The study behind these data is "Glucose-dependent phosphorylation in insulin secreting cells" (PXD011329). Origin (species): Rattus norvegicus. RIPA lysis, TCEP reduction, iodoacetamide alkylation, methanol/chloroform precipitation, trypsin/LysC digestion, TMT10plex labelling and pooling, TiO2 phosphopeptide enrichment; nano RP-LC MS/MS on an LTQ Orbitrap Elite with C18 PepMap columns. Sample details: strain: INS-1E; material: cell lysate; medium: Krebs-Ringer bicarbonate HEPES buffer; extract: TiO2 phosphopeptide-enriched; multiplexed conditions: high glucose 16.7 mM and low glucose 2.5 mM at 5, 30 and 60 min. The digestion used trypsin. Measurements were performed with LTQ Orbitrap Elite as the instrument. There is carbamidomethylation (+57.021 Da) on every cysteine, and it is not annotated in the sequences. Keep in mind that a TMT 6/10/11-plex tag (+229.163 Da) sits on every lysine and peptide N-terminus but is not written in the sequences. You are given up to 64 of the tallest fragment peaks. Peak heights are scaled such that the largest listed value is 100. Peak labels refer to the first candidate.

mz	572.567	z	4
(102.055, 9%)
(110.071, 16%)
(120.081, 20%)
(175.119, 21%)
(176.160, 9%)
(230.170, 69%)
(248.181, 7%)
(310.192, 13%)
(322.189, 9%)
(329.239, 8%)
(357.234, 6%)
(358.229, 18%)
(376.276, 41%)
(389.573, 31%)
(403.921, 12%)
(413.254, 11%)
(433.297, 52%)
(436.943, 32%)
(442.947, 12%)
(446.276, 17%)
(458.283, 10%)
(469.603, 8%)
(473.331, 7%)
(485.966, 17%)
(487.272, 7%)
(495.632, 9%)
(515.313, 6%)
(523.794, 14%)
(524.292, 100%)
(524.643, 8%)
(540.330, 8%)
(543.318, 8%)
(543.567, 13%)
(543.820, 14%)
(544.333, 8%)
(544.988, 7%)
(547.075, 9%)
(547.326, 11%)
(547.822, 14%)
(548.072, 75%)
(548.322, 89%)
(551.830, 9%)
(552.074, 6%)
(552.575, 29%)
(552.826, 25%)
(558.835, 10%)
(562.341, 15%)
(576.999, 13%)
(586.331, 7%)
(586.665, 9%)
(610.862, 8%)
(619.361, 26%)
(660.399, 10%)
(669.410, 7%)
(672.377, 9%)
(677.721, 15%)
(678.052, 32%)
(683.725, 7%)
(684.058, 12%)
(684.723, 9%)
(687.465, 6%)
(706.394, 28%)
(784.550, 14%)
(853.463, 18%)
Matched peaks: 548.322 precursor-H3PO4++++ M+1, 548.072 precursor-H3PO4++++, 230.170 whole tag, 433.297 y2+, 376.276 y1+, 706.394 y5+, 619.361 y4+, 120.081 F immonium, 358.229 b1+, 853.463 y6+, 562.341 y3+, 102.055 E immonium, 322.189 b3++, 544.333 y3-H2O+, 487.272 b2+
Proposed peptides:
1) QERPKS(+79.97)AVFSGEGK: confident
Monoisotopic mass: 2286.2342 Da
Backbone bonds with an ion: 9 of 13
Protein: Pleckstrin homology domain containing A6 (Plekha6, A0A8I6AI30)
Order taken from the database: P4-V8